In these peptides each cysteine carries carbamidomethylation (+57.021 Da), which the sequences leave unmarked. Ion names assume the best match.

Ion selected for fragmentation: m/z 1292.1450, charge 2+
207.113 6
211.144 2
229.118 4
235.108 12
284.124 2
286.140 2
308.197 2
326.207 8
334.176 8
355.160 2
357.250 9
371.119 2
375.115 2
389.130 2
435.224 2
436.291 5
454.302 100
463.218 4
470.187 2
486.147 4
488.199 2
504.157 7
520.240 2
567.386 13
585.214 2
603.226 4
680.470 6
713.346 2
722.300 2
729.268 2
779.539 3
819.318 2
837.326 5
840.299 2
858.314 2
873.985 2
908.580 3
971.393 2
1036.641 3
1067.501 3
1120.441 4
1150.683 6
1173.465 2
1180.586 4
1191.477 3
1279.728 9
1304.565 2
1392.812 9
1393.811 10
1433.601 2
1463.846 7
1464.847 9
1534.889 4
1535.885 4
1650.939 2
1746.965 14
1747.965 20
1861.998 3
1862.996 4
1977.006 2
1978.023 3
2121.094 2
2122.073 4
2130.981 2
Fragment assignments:
- 357.250: y(3) +PLK
- 454.302: y(4) +P
- 567.386: y(5) +L
- 680.470: y(6) +I
- 779.539: y(7) +V
- 908.580: y(8) +E
- 1036.641: y(9) +Q
- 1150.683: y(10) +N
- 1279.728: y(11) +E
- 1392.812: y(12) +L
- 1463.846: y(13) +A
- 1534.889: y(14) +A
- 1746.965: y(16) +PD
- 873.985: y(16)++
- 1861.998: y(17) +D
- 1977.006: y(18) +D
- 235.108: b(2) +AY
- 334.176: b(3) +V
- 463.218: b(4) +E
- 520.240: b(5) +G
- 722.300: b(7) +SD
- 837.326: b(8) +D
- 1120.441: b(11) +PDA
- 1191.477: b(12) +A
- 1304.565: b(13) +L
- 1433.601: b(14) +E
- 436.291: y(4)-H2O
- 819.318: b(8)-H2O
- 1173.465: b(12)-H2O
- 207.113: a(2)
- 435.224: a(4)
- 211.144: int. LP
- 229.118: int. VE
- 284.124: int. PDA
- 286.140: int. VEG
- 308.197: int. LPP
- 355.160: int. PDAA
- 375.115: int. GSDD
- 389.130: int. EGSD
- 1393.811: y(12) 13C
- 1464.847: y(13) 13C
- 1535.885: y(14) 13C
- 1747.965: y(16) 13C
- 1862.996: y(17) 13C
- 1978.023: y(18) 13C
Candidate sequences:
- AYVEGSDDPDAALENQEVILPPLK, probability 99%
Molecular formula: C114H179N27O41 | Calculated monoisotopic mass: 2582.2752 Da | Share of listed intensity explained: 85% | Protein: DNA topoisomerase 1 (topA, P73810) | Organism: Synechocystis sp.

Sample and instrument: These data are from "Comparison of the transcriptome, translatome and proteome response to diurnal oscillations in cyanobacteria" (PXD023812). This one is from Synechocystis sp. PCC 6803 substr. GT-I. Experimental condition: strain: PCC 6803 substrain GT-I; material: cells; medium: BG-11; setting: turbidostat photobioreactor, artificial day-night light regime, 7% CO2. Peptides were generated by digestion with trypsin. Data were collected with HCD fragmentation on Q Exactive HF.